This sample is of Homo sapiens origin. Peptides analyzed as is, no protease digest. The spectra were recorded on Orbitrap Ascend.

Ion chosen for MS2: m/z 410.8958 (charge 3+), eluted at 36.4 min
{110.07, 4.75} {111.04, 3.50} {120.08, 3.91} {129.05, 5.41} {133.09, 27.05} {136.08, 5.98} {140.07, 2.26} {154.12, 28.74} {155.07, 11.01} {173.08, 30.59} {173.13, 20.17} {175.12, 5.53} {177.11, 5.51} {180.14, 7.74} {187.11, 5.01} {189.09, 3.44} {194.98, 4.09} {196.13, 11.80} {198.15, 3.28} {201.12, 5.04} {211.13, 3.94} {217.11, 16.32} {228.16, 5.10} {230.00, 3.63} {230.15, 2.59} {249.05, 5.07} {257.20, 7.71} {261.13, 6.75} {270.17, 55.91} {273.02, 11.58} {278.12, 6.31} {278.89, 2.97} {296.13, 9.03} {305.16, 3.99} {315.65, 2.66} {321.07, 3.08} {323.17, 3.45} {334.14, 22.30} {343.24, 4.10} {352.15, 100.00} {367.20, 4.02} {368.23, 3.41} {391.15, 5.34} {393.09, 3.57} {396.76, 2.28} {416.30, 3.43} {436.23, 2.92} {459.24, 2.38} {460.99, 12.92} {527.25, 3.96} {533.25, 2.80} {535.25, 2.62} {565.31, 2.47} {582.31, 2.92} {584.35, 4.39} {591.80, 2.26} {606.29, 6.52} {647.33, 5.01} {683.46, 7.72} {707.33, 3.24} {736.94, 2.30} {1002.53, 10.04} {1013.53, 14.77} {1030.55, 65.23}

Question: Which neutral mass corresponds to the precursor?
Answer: By the relation M = (m/z − 1.00728) × 3, M is 1229.666 Da.

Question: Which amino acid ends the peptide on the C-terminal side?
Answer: Arginine [R].

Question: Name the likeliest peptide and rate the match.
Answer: TVIRNPNGGFR (prob. 0.99)

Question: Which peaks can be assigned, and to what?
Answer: 1030.55 = y_9, 173.13 = a_2, 1013.53 = y_9-NH3, 175.12 = y_1, 201.12 = b_2, 647.33 = y_6, 584.35 = b_5, 305.16 = y_2-NH3, 120.08 = Imm-F, 436.23 = y_4, 533.25 = y_5-NH3, 315.65 = y_6-NH3²⁺, 565.31 = y_10²⁺, 459.24 = y_8²⁺